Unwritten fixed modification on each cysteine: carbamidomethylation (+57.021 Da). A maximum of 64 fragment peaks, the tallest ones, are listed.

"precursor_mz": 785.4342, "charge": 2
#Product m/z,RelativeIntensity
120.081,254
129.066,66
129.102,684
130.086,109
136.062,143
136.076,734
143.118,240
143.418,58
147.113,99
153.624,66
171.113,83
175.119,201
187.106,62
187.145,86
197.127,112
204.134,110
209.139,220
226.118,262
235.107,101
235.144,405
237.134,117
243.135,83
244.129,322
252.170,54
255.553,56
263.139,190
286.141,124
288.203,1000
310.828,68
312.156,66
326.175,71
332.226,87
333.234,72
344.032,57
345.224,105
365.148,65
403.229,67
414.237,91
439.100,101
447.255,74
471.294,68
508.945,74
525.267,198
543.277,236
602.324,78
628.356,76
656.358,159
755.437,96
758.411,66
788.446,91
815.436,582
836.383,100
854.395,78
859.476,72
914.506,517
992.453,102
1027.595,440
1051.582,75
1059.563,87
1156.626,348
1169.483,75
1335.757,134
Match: GIDKELVGNVAADIR (99%)
Calculated mass: 1568.8522 Da; Intensity explained: 45%; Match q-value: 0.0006; Observed mass: 1568.854 Da; Order not fixed by the main ion series: G1-I2, N9-A12
Peaks accounted for:
288.203  y2
815.436  y8
914.506  y9
1027.595  y10
1156.626  y11
244.129  internal DK
143.118  a2
543.277  b5
175.119  y1
525.267  b5-H2O
656.358  b6
286.141  b3
755.437  b7
414.237  b4
171.113  b2
243.135  internal EL
403.229  y3
758.411  y7

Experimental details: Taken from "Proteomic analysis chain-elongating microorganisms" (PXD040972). Experimental condition: organism: Clostridium kluyveri-dominated enrichment culture; material: cell pellet; medium: mineral medium. Protein digestion was performed with trypsin. Precursors were fragmented using HCD; instrument: Q Exactive.